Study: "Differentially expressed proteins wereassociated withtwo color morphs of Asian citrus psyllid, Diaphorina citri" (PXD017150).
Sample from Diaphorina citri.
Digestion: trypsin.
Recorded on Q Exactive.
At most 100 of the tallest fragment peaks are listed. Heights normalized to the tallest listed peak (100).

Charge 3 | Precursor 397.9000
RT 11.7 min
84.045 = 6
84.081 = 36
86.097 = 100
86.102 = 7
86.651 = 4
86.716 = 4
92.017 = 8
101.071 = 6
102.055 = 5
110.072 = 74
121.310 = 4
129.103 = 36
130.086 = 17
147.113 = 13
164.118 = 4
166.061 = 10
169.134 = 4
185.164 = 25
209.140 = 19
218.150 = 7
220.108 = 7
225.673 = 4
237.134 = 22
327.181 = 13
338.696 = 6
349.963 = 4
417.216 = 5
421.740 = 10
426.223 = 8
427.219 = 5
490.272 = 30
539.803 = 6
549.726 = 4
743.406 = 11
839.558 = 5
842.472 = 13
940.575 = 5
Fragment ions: 147.113 -> y1 +K | 743.406 -> y6 | 842.472 -> y7 +V | 421.740 -> y7++ | 490.272 -> y8++ +H | 327.181 -> y8+++ | 539.803 -> y9++ +V | 129.103 -> y1-H2O | 130.086 -> y1-NH3 | 185.164 -> a2 | 209.140 -> internal VH-CO | 237.134 -> internal VH | 84.045 -> imm E-H2O | 84.081 -> imm K-NH3 | 86.097 -> imm L/I | 102.055 -> imm E | 110.072 -> imm H
What it could be:
* IVHVDRPVEK (99%)
Modified residues: none; Bond coverage: 5 of 9; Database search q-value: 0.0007; Order not shown by the fragments: D5-E9